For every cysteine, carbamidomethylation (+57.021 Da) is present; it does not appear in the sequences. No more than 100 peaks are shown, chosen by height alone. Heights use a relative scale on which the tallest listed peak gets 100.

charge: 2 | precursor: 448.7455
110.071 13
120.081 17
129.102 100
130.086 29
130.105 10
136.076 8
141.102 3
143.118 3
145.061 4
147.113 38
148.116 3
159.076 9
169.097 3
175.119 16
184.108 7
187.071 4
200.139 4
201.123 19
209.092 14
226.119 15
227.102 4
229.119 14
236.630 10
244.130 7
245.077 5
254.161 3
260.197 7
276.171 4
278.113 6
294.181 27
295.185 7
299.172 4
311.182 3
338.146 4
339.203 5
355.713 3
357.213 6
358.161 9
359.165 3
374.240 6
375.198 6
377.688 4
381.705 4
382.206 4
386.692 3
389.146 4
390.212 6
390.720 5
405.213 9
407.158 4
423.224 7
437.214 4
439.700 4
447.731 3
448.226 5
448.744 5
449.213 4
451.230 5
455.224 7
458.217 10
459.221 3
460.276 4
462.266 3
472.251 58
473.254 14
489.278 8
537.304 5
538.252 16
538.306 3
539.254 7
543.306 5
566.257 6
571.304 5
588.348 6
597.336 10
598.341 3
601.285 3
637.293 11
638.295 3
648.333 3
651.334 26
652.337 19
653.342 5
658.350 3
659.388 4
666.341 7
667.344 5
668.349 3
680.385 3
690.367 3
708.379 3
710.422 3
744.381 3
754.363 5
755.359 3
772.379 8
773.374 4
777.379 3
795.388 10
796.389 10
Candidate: DALHEAIK [0.99]
Theoretical neutral mass: 895.4763 Da
Precursor mass error: +0.1 ppm
Matched intensity: 31%
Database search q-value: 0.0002
Measured neutral mass: 895.476 Da
Specificity: one end was not made by the enzyme
Fragment assignments:
147.113 → y1
260.197 → y2
460.276 → y4
597.336 → y5
299.172 → y5++
710.422 → y6
355.713 → y6++
187.071 → b2
437.214 → b4
566.257 → b5
637.293 → b6
129.102 → y1-H2O
130.086 → y1-NH3
159.076 → a2
448.744 → p++
110.071 → H immonium
130.105 → y1-H2O isotope
148.116 → y1 isotope
598.341 → y5 isotope
638.295 → b6 isotope

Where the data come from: The digestion used trypsin. MS instrument: Orbitrap Exploris 480 | fragmentation: HCD.